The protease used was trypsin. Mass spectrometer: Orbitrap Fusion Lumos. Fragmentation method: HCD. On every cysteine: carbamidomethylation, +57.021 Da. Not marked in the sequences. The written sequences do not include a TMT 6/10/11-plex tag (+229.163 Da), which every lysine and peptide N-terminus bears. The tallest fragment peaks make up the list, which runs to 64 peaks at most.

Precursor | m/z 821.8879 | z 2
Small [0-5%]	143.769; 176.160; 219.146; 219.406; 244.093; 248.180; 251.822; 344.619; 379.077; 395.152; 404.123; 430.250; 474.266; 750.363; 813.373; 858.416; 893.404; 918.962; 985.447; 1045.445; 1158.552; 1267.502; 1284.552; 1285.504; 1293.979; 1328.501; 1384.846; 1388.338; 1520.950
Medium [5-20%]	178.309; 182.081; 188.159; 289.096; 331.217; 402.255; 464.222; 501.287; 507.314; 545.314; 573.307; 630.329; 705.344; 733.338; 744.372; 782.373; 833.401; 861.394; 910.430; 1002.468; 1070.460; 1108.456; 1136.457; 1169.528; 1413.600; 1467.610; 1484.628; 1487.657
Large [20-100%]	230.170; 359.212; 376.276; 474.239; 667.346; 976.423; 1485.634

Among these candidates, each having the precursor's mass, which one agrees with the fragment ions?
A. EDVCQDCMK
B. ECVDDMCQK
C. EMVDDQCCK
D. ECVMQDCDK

Option A. In terms of matched b and y ions, the counts are 16 for A, 6 for B, 4 for C and 4 for D.

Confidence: 99%
Peaks accounted for:
- b2, 474.239
- intact tag, 230.170
- b6, 976.423
- y3, 667.346
- y1, 376.276
- b1, 359.212
- b3, 573.307
- a1, 331.217
- y2, 507.314
- y6, 1070.460
- y4, 782.373
- b4, 733.338
- y5, 910.430
- a4, 705.344
- a3, 545.314
- b7, 1136.457
- a5, 833.401
- b5, 861.394
- a7, 1108.456
- y7, 1169.528
- int CQ, 289.096
- int CQD, 404.123
- y5-NH3, 893.404
- y8, 1284.552
- precursor-NH3²⁺, 813.373
- b8, 1267.502
- int QD, 244.093